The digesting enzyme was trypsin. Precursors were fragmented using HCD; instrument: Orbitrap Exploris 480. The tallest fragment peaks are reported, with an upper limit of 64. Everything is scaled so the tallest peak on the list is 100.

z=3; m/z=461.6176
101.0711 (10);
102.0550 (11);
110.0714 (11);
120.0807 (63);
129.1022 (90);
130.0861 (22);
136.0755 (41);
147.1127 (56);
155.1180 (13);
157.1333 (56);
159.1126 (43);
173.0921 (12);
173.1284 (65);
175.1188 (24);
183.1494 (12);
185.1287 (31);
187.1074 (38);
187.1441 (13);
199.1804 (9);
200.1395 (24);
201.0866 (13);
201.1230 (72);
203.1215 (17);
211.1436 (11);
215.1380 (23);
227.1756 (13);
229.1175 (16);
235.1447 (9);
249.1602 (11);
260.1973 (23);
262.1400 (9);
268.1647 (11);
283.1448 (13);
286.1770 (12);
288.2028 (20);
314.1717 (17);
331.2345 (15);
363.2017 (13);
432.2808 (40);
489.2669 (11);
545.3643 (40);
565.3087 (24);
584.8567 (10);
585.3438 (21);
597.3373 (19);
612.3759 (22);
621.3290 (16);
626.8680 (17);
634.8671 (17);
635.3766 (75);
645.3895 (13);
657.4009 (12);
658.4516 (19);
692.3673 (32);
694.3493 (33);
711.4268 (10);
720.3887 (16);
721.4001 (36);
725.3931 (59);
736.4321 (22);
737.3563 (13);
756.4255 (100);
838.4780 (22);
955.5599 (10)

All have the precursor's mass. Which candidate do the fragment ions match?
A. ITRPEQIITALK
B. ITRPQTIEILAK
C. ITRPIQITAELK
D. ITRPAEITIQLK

A fits best.

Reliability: 0.99
What each peak is: 129.10 y1-H2O, 635.38 y11(2+), 725.39 b6, 147.11 y1, 432.28 y4, 545.36 y5, 260.20 y2, 215.14 b2, 130.09 y1-NH3, 838.48 b7, 658.45 y6, 597.34 b5, 626.87 y11-NH3(2+), 331.23 y3, 363.20 b6(2+), 187.14 a2, 286.18 internal-ITA, 268.16 internal-ITA-H2O, 102.06 imm E, 101.07 imm Q, 584.86 y10(2+)